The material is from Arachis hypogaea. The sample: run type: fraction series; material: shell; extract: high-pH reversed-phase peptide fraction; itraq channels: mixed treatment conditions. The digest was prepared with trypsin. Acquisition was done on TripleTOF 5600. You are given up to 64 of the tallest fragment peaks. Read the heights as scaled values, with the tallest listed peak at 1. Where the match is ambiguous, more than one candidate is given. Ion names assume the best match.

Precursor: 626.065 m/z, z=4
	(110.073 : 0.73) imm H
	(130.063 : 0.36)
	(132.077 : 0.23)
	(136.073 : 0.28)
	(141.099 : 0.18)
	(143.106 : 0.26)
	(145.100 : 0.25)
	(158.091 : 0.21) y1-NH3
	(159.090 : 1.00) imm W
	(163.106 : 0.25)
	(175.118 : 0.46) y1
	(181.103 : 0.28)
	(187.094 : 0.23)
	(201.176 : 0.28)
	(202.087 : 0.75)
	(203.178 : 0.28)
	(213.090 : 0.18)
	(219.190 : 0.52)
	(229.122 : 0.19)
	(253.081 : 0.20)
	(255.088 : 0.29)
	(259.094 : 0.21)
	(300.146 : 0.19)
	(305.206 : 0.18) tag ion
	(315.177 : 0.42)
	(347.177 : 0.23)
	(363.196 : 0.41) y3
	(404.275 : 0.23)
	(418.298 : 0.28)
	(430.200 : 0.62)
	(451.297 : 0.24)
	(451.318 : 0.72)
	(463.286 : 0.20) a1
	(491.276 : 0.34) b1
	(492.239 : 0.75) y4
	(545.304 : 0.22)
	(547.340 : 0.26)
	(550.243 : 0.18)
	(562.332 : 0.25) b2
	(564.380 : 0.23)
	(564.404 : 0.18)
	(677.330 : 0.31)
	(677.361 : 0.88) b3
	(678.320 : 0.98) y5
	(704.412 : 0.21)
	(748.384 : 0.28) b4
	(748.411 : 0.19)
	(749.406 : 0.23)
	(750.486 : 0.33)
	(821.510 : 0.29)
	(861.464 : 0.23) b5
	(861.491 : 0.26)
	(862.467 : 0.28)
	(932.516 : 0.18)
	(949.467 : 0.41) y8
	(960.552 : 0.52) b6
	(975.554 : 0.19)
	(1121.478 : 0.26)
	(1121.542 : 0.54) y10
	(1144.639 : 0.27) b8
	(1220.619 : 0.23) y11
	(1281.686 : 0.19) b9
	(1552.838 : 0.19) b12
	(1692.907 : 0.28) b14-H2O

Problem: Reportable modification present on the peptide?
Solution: Yes. To report: an iTRAQ 8-plex tag on the N-terminus and deamidation on N12.

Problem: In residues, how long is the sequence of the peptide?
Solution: Its length is 20 residues.

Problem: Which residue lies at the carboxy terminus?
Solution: It is arginine (R).

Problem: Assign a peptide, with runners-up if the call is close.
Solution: [iTRAQ8plex]-WADALVIAHVGN[Deamidated]ASLWESTR, 95%

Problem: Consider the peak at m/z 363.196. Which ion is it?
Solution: That peak, m/z 363.196, is y3: the last 3 residues (STR), charge 1+.

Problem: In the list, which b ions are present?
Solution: b1, b2, b3, b4, b5, b6, b8, b9 and b12.

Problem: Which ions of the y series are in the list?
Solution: y1, y3, y4, y5, y8, y10 and y11.

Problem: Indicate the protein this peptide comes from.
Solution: Sec16 Sec23-binding domain-containing protein (Ahy_A03g016018, A0A445E1Z9), residues 588 to 607; number of other genes with the same peptide: 1.